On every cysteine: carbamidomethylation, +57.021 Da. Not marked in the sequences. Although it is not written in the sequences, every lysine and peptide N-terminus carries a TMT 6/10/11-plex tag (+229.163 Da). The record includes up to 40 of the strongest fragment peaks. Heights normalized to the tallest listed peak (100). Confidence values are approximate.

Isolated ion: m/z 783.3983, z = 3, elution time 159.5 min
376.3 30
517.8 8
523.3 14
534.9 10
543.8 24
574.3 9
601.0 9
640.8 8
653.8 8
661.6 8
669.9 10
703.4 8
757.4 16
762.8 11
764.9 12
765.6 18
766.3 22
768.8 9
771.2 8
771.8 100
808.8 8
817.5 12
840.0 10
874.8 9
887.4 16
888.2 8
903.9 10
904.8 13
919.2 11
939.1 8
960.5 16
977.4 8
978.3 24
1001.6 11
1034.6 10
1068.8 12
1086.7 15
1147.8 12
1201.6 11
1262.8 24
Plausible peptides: {"AYFEFFLDPTANGDLATAR": 0.90}
Modified residues: only the fixed ones
Calculated monoisotopic mass: 2347.1688 Da
Precursor mass error: +1.8 ppm
Cleavages seen: 7 of 18
Protein: ATP-dependent RNA helicase RhlE (PAPYR_6451, A0ABQ8UGM7)
Protein positions: 1539-1557
Taxon: Paratrimastix pyriformis
Specificity: one end was not made by the enzyme
Order not shown by the fragments: A1-F5, P9-A11, G13-A16, T17-R19
Assignments: y7+ (703.4) | y8+ (817.5) | y11+ (1086.7) | y11++ (543.8) | y12+ (1201.6) | b5+ (887.4) | b6+ (1034.6) | b6++ (517.8) | b7+ (1147.8) | b8+ (1262.8) | b11++ (766.3) | b16++ (1001.6) | b5+ iso1 (888.2)

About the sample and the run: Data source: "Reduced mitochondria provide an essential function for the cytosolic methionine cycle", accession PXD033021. This sample is of Paratrimastix pyriformis origin. Digestion protease: trypsin. Recorded with CID fragmentation (instrument: Orbitrap Fusion). Fragment tolerance: 0.5 m/z.